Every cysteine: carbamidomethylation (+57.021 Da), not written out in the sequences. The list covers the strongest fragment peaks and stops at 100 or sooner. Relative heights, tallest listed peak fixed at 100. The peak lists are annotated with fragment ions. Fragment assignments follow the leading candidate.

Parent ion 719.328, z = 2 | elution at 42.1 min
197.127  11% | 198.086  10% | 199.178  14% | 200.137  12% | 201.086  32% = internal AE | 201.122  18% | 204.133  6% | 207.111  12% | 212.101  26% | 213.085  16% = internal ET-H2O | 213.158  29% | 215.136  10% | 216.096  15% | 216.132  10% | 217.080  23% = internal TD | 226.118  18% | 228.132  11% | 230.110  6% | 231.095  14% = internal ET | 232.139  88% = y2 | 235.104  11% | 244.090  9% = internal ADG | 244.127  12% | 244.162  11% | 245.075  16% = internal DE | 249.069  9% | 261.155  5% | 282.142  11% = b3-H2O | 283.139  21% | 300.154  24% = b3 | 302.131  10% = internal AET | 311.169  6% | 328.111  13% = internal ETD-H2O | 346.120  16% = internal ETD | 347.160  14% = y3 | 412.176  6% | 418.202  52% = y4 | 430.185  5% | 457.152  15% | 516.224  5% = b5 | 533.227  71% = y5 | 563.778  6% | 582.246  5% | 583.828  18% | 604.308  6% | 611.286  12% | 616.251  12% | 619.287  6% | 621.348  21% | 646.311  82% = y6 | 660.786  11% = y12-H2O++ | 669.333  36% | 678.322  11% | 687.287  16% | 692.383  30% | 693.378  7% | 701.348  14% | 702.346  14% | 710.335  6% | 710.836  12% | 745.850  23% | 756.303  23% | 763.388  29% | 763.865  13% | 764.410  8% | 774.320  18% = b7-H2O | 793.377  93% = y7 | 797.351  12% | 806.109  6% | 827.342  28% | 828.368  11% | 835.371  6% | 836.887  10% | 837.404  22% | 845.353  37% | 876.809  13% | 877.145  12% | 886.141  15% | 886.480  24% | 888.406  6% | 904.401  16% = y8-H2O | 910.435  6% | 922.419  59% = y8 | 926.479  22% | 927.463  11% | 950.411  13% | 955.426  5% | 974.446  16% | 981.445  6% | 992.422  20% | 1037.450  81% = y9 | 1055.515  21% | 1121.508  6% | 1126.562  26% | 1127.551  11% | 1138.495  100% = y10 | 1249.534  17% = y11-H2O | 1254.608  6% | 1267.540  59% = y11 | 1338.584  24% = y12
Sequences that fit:
1. VAETDEFLDADGR: confident
Monoisotopic mass: 1436.6420 Da; Share of listed intensity explained: 49%; Bond coverage: 11 of 12; From protein: DUF5880 domain-containing protein (PTTT1_LOCUS2442, A0A8J9WYP3); Location: 170-182; Measured neutral mass: 1436.641 Da

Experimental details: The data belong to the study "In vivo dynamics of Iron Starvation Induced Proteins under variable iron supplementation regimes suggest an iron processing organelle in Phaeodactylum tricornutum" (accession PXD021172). In terms of species, the sample is from Phaeodactylum tricornutum. Sample details: material: cells. Digested with trypsin. The mass spectrometer used for acquisition was Q Exactive Plus.